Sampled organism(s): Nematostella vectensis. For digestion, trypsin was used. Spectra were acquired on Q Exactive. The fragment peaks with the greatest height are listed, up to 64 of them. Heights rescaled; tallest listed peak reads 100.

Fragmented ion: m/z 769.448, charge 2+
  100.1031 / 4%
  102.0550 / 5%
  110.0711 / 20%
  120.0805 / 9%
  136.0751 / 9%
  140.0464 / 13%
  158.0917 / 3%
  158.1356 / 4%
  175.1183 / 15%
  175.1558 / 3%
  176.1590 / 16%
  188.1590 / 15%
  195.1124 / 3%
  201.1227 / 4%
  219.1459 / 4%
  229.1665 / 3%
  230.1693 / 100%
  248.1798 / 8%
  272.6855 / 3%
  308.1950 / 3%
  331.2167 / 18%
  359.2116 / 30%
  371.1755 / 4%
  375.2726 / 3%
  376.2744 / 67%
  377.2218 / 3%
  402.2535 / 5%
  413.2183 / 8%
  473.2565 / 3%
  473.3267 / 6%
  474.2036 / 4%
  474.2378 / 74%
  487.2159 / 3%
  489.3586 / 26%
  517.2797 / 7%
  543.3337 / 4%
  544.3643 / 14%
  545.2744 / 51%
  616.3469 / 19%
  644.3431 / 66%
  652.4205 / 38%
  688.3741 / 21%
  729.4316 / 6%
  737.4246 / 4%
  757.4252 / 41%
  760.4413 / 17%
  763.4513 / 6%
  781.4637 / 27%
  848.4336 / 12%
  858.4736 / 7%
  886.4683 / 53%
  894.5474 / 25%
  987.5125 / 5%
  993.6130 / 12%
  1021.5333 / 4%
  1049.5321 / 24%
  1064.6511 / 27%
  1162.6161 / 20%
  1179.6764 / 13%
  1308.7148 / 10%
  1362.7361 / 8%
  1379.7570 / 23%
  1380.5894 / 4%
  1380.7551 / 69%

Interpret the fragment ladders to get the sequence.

Precursor (2+) at m/z 769.448: neutral mass 1536.881 Da.

With water plus a proton (19.018) as the starting point, the y ladder from the C-terminus reads:
y1 376.2744: +357.2566 = K(+229.16)
y2 489.3586: +113.0842 = L/I
y3 652.4205: +163.0619 = Y
y4 781.4637: +129.0432 = E
y5 894.5474: +113.0837 = L/I
y6 993.6130: +99.0656 = V
y7 1064.6511: +71.0381 = A
y8 1179.6764: +115.0253 = D
Intact peptide (MH+) less the final y ion: 358.21 = E with the terminal +229.16

Here is the b series, read from the N-terminus and starting from a proton (1.007):
b1 359.2116: +358.2043 = E with the terminal +229.16
b2 474.2378: +115.0262 = D
b3 545.2744: +71.0366 = A
b4 644.3431: +99.0687 = V
b5 757.4252: +113.0821 = L/I
b6 886.4683: +129.0431 = E
b7 1049.5321: +163.0638 = Y
b8 1162.6161: +113.0840 = L/I
Gap between the last b ion and the whole peptide (MH+, less water): 357.26 = K(+229.16)

The peptide assignment is [+229.1629]-EDAVIEYLK[+229.1629], for which the calculated mass is 1536.881 Da. The mass differences alone cannot distinguish L from I.

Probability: 99%
What each peak is: 102.0550 imm E, 136.0751 imm Y, 230.1693 intact tag, 331.2167 a1, 359.2116 b1, 376.2744 y1, 474.2378 b2, 489.3586 y2, 517.2797 a3, 545.2744 b3, 616.3469 a4, 644.3431 b4, 652.4205 y3, 729.4316 a5, 757.4252 b5, 760.4413 prec-18(2+), 763.4513 y4-18, 781.4637 y4, 858.4736 a6, 886.4683 b6, 894.5474 y5, 993.6130 y6, 1021.5333 a7, 1049.5321 b7, 1064.6511 y7, 1162.6161 b8, 1179.6764 y8